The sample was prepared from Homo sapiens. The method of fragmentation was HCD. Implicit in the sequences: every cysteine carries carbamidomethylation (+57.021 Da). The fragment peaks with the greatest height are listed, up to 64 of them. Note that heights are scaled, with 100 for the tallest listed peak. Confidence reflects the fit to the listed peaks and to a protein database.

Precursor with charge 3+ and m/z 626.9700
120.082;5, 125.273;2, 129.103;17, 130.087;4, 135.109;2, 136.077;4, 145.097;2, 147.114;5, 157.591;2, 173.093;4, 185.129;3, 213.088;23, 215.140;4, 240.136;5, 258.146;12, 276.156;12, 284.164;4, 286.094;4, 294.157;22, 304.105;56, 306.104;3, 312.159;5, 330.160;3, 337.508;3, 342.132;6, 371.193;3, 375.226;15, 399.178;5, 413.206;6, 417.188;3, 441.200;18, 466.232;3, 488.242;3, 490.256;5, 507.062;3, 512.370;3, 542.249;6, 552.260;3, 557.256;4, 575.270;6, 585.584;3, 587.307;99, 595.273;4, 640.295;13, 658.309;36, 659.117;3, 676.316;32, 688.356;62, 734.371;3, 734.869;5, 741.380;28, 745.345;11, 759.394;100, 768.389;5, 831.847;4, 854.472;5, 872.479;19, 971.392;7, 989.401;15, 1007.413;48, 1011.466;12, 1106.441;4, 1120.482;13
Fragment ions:
  147.114 y(1)+
  276.156 y(2)+
  375.226 y(3)+
  490.256 y(4)+
  587.307 y(5)+
  294.157 y(5)++
  688.356 y(6)+
  759.394 y(7)+
  872.479 y(8)+
  129.103 y(1)-H2O+
  130.087 y(1)-NH3+
  258.146 y(2)-H2O+
  741.380 y(7)-H2O+
  371.193 y(7)-H2O++
  854.472 y(8)-H2O+
  552.260 b(9)-NH3++
  145.097 int AT-CO
  173.093 int AT
  185.129 int IA
  213.088 int PD
  312.159 int PDV
  413.206 int TPDV
  441.200 int PDVE
  488.242 int KEET
Sequence: (carb)-KKEETSTCIATPDVEK, probability 0.90
Molecular formula: C77H131N21O31S; Calculated mass: 1877.9041 Da; Matched intensity: 58%; Bonds covered: 8 of 15; Source protein: PHD finger protein 20-like protein 1 (PHF20L1, A8MW92); Position in protein: 214-229; Precursor neutral mass: 1877.888 Da